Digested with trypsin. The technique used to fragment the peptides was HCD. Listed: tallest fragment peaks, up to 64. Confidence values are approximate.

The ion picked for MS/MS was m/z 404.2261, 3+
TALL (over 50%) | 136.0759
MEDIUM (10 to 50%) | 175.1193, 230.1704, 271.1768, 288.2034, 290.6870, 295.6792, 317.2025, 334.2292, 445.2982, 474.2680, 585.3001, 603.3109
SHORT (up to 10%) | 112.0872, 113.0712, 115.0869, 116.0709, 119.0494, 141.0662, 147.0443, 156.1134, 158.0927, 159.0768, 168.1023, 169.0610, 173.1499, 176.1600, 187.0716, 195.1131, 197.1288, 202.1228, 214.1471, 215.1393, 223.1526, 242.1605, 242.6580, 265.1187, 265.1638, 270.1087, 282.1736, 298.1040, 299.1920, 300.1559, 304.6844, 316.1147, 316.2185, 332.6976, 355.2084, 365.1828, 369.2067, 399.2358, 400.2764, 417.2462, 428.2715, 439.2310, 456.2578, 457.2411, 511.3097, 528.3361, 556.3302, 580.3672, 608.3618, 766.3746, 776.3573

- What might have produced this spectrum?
  SK(+229.16)YEGELR
Certainty: firm, 99%
Other candidates: none in contention

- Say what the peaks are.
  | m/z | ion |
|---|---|
| 175.12 | y1 |
| 288.20 | y2 |
| 417.25 | y3 |
| 474.27 | y4 |
| 603.31 | y5 |
| 766.37 | y6 |
| 445.30 | b2 |
| 223.15 | b2^2 |
| 608.36 | b3 |
| 304.68 | b3^2 |
| 369.21 | b4^2 |
| 158.09 | y1-NH3 |
| 271.18 | y2-NH3 |
| 399.24 | y3-H2O |
| 456.26 | y4-H2O |
| 457.24 | y4-NH3 |
| 585.30 | y5-H2O |
| 428.27 | b2-NH3 |
| 214.15 | b2-H2O^2 |
| 295.68 | b3-H2O^2 |
| 580.37 | a3 |
| 159.08 | int. EG-CO |
| 169.06 | int. EG-H2O |
| 187.07 | int. EG |
| 298.10 | int. EGE-H2O |
| 300.16 | int. GEL |
| 316.11 | int. EGE |
| 112.09 | imm R-NH3 |
| 136.08 | imm Y |
| 230.17 | tag ion |

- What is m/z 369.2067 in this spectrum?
  m/z: 369.2067 | Ion: b4^2 | Description: the first 4 residues (SKYE), charge 2+

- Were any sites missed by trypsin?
  The sequence shows 1: after K2.

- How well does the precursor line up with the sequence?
  We calculate m/z 404.2258, so the error is +0.7 ppm.